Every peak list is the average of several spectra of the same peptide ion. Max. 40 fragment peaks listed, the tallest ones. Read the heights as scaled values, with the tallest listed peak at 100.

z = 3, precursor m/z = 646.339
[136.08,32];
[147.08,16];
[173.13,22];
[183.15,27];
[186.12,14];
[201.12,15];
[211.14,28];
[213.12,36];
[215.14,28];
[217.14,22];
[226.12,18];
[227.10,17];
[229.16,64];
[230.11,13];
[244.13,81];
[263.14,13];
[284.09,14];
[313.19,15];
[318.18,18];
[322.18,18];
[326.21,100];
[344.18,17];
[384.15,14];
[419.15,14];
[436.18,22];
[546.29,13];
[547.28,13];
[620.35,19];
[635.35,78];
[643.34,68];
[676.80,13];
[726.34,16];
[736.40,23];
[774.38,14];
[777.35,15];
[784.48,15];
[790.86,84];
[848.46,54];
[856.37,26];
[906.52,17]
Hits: {"AALELFEQEGLTPYLSR": "probable, 90%"}
Modified residues: none | Formula: C88H137N21O28
Ion assignments:
[136.08,32] (imm Y);
[147.08,16] (unassigned);
[173.13,22] (unassigned);
[183.15,27] (unassigned);
[186.12,14] (unassigned);
[201.12,15] (unassigned);
[211.14,28] (unassigned);
[213.12,36] (unassigned);
[215.14,28] (unassigned);
[217.14,22] (unassigned);
[226.12,18] (unassigned);
[227.10,17] (unassigned);
[229.16,64] (unassigned);
[230.11,13] (unassigned);
[244.13,81] (unassigned);
[263.14,13] (unassigned);
[284.09,14] (unassigned);
[313.19,15] (unassigned);
[318.18,18] (y5(2+));
[322.18,18] (unassigned);
[326.21,100] (unassigned);
[344.18,17] (unassigned);
[384.15,14] (unassigned);
[419.15,14] (unassigned);
[436.18,22] (unassigned);
[546.29,13] (unassigned);
[547.28,13] (unassigned);
[620.35,19] (unassigned);
[635.35,78] (y5);
[643.34,68] (unassigned);
[676.80,13] (unassigned);
[726.34,16] (unassigned);
[736.40,23] (y6);
[774.38,14] (unassigned);
[777.35,15] (unassigned);
[784.48,15] (unassigned);
[790.86,84] (unassigned);
[848.46,54] (unassigned);
[856.37,26] (unassigned);
[906.52,17] (y8)

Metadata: Sample from Escherichia coli. Fragmentation was done with HCD.